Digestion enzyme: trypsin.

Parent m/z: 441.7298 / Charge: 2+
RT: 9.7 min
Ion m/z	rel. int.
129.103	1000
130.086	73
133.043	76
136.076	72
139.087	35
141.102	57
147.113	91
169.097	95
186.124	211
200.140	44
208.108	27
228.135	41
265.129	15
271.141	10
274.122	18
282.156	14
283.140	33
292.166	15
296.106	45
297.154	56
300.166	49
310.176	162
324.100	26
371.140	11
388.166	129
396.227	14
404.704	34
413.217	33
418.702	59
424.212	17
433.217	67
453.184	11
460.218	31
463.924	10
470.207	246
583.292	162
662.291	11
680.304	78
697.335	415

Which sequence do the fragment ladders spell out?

Precursor neutral mass is 881.445 Da (m/z 441.7298, charge state 2+).

From the C-terminus, the y series, with water plus one proton (19.018) as its origin:
y1 147.113: +128.095 = K
y2 310.176: +163.063 = Y
y3 470.207: +160.031 = C(+57.02)
y4 583.292: +113.085 = L/I
y5 697.335: +114.043 = N
Remaining mass between the last y ion and MH+: 185.12 = a mass that would fit G + K

From a start of one proton (1.007), the b ions read from the N-terminal end:
b2 186.124: +185.117 = a mass that would fit G + K
b3 300.166: +114.042 = N

Partial sequence: [185.117]NLC[Carbamidomethyl]YK. I and L are not distinguished.

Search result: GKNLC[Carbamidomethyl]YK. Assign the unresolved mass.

The gap of 185.117 is GK, calculated 185.116.
Total: 881.443 Da calculated, 881.445 Da from the precursor.

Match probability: 0.99
Ions assigned: [(147.113, "y1"), (310.176, "y2"), (470.207, "y3"), (583.292, "y4"), (697.335, "y5"), (413.217, "y6++"), (186.124, "b2"), (300.166, "b3"), (129.103, "y1-H2O"), (130.086, "y1-NH3"), (292.166, "y2-H2O"), (453.184, "y3-NH3"), (680.304, "y5-NH3"), (404.704, "y6-NH3++"), (169.097, "b2-NH3"), (282.156, "b3-H2O"), (283.140, "b3-NH3"), (396.227, "b4-NH3"), (433.217, "precursor-NH3++"), (200.140, "internal-NL-CO"), (228.135, "internal-NL"), (274.122, "internal-LC[Carbamidomethyl]"), (296.106, "internal-C[Carbamidomethyl]Y-CO"), (324.100, "internal-C[Carbamidomethyl]Y"), (388.166, "internal-NLC[Carbamidomethyl]"), (133.043, "imm C(cam)"), (136.076, "imm Y")]